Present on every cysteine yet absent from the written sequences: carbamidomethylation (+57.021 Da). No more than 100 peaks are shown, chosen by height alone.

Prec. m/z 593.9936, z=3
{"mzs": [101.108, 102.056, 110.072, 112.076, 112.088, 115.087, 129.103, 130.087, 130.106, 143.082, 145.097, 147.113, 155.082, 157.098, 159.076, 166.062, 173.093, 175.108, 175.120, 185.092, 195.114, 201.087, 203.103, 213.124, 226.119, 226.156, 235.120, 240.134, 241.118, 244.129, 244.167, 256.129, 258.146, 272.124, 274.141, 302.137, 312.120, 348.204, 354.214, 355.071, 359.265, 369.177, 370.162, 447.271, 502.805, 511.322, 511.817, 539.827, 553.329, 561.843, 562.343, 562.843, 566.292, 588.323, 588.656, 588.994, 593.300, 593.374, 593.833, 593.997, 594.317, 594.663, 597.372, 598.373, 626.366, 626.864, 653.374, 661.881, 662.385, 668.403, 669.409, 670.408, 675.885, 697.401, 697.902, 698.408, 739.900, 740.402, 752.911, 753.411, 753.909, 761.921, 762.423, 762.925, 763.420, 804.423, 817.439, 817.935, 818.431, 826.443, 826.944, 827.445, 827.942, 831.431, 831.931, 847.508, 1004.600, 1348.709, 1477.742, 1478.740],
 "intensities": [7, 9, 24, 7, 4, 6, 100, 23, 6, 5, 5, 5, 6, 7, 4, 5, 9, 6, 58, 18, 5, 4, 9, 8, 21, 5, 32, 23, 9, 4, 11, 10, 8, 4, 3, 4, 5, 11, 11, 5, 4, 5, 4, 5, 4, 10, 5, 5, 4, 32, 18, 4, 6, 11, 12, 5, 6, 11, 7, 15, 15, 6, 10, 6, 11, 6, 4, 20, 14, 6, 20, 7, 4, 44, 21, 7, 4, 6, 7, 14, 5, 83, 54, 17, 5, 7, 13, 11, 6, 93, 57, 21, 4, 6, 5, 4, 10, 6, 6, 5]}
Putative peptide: KEEAAETPVRPTPAKR (prob. 0.99)
Calculated mass: 1778.9639 Da | Explained intensity: 64% | Bond coverage: 9 of 15 | Source protein: PH domain-containing protein (NCU00935, Q7SFB2) | Residues: 365-380 | Organism: Neurospora crassa | Measured neutral mass: 1778.959 Da
Fragment ions:
ion	m/z
y1	175.12
y6	669.41
y9^2	511.32
y10^2	561.84
y11^2	626.37
y12^2	661.88
y13^2	697.40
y14^2	761.92
y15^2	826.44
b2	258.15
y9-17	1004.60
y9-17^2	502.81
y10-17^2	553.33
y12-17^2	653.37
y14-18^2	752.91
y14-17^2	753.41
y15-18^2	817.44
b2-18	240.13
b2-17	241.12
b3-18	369.18
b3-17	370.16
b3-18^2	185.09
b5-18^2	256.13
a1	101.11
precursor-17^3	588.32
precursor^3	594.00
int AA-28	115.09
int AA	143.08
int EA-28	173.09
int EA	201.09
int EAA	272.12
int AET	302.14
E immonium	102.06
R-17 immonium	112.09
y10^2 iso1	562.34
y10^2 iso2	562.84
precursor-17^3 iso1	588.66
precursor-17^3 iso2	588.99
y11^2 iso1	626.86
y12^2 iso1	662.39
y6 iso1	670.41
y13^2 iso1	697.90
y13^2 iso2	698.41
y14-17^2 iso1	753.91
y14^2 iso1	762.42
y14^2 iso2	762.93
y14^2 iso3	763.42
y15-18^2 iso1	817.94
y15-18^2 iso2	818.43
y15^2 iso1	826.94
y15^2 iso2	827.45
y15^2 iso3	827.94

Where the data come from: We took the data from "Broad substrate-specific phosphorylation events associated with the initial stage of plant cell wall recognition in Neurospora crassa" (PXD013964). Material from Neurospora crassa was analysed. Experimental condition: strain: FGSC 2489; genotype: wild type; medium: Vogel's salts, pre-grown on 2% sucrose; treatment: D-xylose; dose: 2 mM; time: 2 minute. Protein cleavage by trypsin. Spectra from Q Exactive.